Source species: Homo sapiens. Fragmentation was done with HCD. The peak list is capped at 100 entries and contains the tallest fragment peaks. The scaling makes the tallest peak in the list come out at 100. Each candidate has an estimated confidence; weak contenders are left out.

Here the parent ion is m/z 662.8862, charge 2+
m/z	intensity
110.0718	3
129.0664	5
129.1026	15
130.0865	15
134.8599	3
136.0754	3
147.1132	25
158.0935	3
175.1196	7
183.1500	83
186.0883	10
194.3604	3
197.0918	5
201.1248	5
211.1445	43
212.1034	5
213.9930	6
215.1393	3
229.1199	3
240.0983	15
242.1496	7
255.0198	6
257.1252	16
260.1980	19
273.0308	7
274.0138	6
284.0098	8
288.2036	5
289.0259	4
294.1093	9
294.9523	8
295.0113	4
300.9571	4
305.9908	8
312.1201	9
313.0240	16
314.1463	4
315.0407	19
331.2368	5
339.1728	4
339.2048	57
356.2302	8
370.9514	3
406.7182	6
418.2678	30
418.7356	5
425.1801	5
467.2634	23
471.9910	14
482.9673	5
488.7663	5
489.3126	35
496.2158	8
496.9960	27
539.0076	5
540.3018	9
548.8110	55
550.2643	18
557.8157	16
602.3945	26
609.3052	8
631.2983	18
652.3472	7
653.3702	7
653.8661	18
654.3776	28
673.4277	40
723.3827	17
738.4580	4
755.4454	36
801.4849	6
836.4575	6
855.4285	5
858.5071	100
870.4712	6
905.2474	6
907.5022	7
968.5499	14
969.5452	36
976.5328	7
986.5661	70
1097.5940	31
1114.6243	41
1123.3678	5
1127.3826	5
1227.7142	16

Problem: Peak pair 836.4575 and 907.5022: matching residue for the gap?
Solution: The gap equals 71.0447 and corresponds to alanine (A), which has a residue mass of 71.0371.

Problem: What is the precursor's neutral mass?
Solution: Subtract 1.00728 from the m/z and multiply the result by 2: 1323.758 Da.

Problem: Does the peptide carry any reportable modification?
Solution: None.

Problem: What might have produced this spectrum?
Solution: {"PLQQGQALASALK": "near certain, 99%"}

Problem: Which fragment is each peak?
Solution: y9 = 858.5071, a2 = 183.1500, y10 = 986.5661, b3 = 339.2048, y11-H2O²⁺ = 548.8110, b2 = 211.1445, y11 = 1114.6243, y7 = 673.4277, y10-NH3 = 969.5452, y11-NH3 = 1097.5940, y4 = 418.2678, parent-NH3²⁺ = 654.3776, y6 = 602.3945, y1 = 147.1132, b4 = 467.2634, y2 = 260.1980, b7 = 723.3827, y11²⁺ = 557.8157, int QQ = 257.1252, y12 = 1227.7142, y1-NH3 = 130.0865, y1-H2O = 129.1026, y10-H2O = 968.5499, int QG = 186.0883, int LQ = 242.1496, b10-H2O = 976.5328, b6 = 652.3472, b9 = 907.5022, y8 = 801.4849, b8 = 836.4575, y3 = 331.2368, int QQG = 314.1463, int QG-CO = 158.0935

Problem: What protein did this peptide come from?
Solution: Guanine nucleotide-binding protein-like 3-like protein (GNL3L, Q9NVN8), residues 534 to 546.